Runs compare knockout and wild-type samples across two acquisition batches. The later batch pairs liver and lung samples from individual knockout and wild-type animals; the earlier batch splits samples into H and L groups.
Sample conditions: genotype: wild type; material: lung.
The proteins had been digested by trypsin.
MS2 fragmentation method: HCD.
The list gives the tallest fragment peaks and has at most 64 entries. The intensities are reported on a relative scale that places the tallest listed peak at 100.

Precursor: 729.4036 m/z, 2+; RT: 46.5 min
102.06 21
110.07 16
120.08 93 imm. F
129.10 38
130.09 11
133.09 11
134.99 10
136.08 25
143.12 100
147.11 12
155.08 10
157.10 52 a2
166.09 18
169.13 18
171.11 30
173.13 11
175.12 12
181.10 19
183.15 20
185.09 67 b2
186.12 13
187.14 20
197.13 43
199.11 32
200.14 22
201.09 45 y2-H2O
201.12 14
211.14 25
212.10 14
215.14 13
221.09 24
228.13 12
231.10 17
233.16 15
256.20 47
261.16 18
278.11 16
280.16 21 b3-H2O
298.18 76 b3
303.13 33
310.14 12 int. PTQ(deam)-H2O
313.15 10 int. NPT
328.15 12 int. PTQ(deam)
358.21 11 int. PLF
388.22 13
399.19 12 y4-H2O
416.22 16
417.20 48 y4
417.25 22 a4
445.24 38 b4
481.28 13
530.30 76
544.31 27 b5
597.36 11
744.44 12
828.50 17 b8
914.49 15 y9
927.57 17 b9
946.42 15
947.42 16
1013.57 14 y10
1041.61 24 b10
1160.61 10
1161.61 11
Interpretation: SPLFVGKVVNPTQ(deam)A
Estimated confidence: confident, 98%
Modified residues: deamidation on Q13; Elemental formula: C67H108N16O20; Calculated mass: 1456.7926 Da; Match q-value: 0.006